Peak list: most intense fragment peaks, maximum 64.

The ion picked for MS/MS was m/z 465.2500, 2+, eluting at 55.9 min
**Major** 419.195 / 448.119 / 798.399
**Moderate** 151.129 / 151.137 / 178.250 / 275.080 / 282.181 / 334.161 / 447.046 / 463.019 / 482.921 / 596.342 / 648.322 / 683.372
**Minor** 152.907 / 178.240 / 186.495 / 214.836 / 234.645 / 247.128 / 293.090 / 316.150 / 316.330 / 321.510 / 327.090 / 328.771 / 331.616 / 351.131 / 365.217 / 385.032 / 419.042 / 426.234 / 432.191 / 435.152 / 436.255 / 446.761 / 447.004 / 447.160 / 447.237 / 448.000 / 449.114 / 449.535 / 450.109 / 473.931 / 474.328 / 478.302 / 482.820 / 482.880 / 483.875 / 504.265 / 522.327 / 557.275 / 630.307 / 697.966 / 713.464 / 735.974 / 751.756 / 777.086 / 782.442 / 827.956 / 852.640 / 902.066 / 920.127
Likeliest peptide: APIGSGLSDL (confident)
Chemical formula: C40H68N10O15
Theoretical neutral mass: 928.4866 Da
Matched intensity: 23%
Cleavages seen: 5 of 9
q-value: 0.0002
Source protein: AP-1 complex subunit beta-1 (AP1B1, Q10567)
Neutral mass: 928.485 Da
Order not fixed by the main ion series: A1-I3, G4-S5, G6-L7
Labelled peaks: y2 = 247.128 | y3 = 334.161 | y5 = 504.265 | y7 = 648.322 | b3 = 282.181 | b5 = 426.234 | b7 = 596.342 | b8 = 683.372 | b9 = 798.399 | y3-H2O = 316.150 | y7-H2O = 630.307

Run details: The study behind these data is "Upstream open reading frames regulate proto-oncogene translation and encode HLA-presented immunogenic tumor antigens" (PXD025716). Taxon: Homo sapiens. Sample conditions: material: CD34-enriched hematopoietic progenitor cells from mobilized blood; clinical group: benign (no hematological malignancy); extract: HLA class I peptides (W6/32 immunoaffinity); method: nano-LC-MS/MS, Orbitrap Fusion Lumos, CID, positive. Digestion enzyme: none used. Fragmentation technique: CID.